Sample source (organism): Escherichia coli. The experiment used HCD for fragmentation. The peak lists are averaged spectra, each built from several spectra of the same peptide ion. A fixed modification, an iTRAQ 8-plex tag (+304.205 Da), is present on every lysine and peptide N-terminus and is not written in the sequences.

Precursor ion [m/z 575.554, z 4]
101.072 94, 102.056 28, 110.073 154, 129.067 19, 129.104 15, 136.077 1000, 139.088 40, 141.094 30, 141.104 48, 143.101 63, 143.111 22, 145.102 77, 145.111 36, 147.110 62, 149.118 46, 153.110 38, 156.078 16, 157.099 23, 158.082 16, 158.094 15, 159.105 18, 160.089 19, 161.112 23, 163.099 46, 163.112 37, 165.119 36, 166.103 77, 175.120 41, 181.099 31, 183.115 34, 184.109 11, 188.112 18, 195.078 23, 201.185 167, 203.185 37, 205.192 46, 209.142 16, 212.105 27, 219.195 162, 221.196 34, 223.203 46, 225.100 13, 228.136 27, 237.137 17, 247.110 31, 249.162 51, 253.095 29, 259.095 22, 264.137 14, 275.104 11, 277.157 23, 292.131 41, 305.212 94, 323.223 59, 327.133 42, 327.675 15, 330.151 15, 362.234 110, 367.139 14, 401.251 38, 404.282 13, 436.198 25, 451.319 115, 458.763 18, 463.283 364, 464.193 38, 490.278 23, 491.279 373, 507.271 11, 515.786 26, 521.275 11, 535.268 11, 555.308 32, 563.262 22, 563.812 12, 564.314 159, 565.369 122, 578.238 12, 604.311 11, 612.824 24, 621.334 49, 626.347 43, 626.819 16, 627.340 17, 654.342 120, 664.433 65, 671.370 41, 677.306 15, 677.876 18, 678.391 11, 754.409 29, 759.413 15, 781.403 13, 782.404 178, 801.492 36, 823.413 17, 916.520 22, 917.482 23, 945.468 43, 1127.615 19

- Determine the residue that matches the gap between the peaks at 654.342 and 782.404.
  The step is 128.062; glutamine (Q) has residue mass 128.059 and matches it.

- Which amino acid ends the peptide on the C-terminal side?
  K, lysine.

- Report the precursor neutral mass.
  The calculation (m/z − 1.00728) × 4 returns 2298.187 Da.

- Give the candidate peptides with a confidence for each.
  GEYQYLNPNDHVNK (confidence 99%)

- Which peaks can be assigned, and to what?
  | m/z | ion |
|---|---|
| 451.319 | y1 |
| 565.369 | y2 |
| 664.433 | y3 |
| 801.492 | y4 |
| 401.251 | y4^2+ |
| 916.520 | y5 |
| 458.763 | y5^2+ |
| 515.786 | y6^2+ |
| 1127.615 | y7 |
| 564.314 | y7^2+ |
| 621.334 | y8^2+ |
| 677.876 | y9^2+ |
| 759.413 | y10^2+ |
| 362.234 | b1 |
| 491.279 | b2 |
| 654.342 | b3 |
| 782.404 | b4 |
| 945.468 | b5 |
| 507.271 | y6-17^2+ |
| 555.308 | y7-18^2+ |
| 612.824 | y8-17^2+ |
| 463.283 | a2 |
| 626.347 | a3 |
| 754.409 | a4 |
| 917.482 | a5 |
| 184.109 | internal-NP-28 |
| 209.142 | internal-HV-28 |
| 212.105 | internal-NP |
| 225.100 | internal-DH-28 |
| 228.136 | internal-LN |
| 237.137 | internal-HV |
| 249.162 | internal-YL-28 |
| 253.095 | internal-DH |
| 264.137 | internal-YQ-28 |
| 277.157 | internal-YL |
| 292.131 | internal-YQ |
| 327.133 | internal-PND |
| 367.139 | internal-NDH |
| 464.193 | internal-PNDH |
| 563.262 | internal-PNDHV |
| 677.306 | internal-PNDHVN |
| 101.072 | imm Q |
| 102.056 | imm E |
| 110.073 | imm H |
| 136.077 | imm Y |
| 305.212 | tag ion |
| 627.340 | a3 M+1 |

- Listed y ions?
  y1, y2, y3, y4, y5, y6, y7, y8, y9 and y10.

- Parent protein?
  Aspartate ammonia-lyase (aspA, P0AC38), residues 127 to 140.